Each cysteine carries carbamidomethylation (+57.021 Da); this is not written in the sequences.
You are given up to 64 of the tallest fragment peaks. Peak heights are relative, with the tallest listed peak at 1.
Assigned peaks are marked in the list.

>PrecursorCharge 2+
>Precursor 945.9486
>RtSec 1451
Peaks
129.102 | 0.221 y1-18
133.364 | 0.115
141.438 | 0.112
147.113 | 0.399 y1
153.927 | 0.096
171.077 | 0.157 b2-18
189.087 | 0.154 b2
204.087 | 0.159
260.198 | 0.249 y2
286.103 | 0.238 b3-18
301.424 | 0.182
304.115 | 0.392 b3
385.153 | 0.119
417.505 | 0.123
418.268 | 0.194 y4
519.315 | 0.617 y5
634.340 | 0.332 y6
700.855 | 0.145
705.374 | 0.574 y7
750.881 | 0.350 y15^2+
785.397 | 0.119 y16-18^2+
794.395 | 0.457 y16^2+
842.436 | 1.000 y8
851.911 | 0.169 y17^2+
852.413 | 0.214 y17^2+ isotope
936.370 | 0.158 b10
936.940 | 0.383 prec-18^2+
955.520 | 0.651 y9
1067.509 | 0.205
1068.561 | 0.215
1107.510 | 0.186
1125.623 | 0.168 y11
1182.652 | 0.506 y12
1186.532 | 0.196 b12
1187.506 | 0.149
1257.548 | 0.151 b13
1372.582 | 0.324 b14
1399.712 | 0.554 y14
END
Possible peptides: {"STDSTGCGGIIHADTGTIK": "99%"}
PTMs: only the fixed ones; Precursor mass error: +2.0 ppm; Backbone bonds with an ion: 14 of 18; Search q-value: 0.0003; Protein match: Cubilin (cubn, A0A8M9PME6); Organism: Danio rerio; Measured neutral mass: 1889.883 Da; Termini: one end was not made by the enzyme

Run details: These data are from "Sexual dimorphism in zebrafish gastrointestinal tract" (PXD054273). The sample is from Danio rerio. Label-free proteomics of the zebrafish gastrointestinal tract to identify proteins underlying sexual dimorphism in digestion, absorption and drug metabolism. Experimental condition: material: gastrointestinal tract. Digested with trypsin. For these measurements the instrument was Q Exactive HF and fragmentation was done by HCD.